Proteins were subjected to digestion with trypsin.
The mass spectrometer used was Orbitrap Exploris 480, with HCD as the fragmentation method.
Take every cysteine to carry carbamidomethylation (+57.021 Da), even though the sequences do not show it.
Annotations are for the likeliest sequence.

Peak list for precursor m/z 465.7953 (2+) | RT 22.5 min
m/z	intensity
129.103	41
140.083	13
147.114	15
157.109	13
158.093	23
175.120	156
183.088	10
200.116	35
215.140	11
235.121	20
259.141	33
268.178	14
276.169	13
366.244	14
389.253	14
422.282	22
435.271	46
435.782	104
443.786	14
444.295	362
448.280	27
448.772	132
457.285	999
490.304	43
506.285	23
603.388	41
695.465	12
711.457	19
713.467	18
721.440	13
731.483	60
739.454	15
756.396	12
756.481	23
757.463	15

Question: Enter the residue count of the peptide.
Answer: Residue count: 7.

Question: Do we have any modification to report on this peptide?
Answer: Yes, list carbamylation on the N-terminus.

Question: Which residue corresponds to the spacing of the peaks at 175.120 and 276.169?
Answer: Subtraction gives 101.049, which matches the residue mass of threonine (T) (101.048).

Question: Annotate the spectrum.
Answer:
175.120: y1
276.169: y2
389.253: y3
490.304: y4
603.388: y5
731.483: y6
366.244: y6^2
200.116: b1
756.481: b6
157.109: y1-H2O
158.093: y1-NH3
259.141: y2-NH3
713.467: y6-H2O
739.454: b6-NH3
457.285: parent-NH3^2
215.140: int(LT)

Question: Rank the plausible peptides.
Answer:
1) (+43.01)-RKLTLTR (confidence 90%)

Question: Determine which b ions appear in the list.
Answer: b1 and b6.

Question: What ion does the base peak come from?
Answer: The m/z 457.285 peak is parent-NH3^2, meaning the whole peptide after loss of ammonia.

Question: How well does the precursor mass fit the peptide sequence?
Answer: -1.1 ppm, based on a calculated m/z of 465.7958.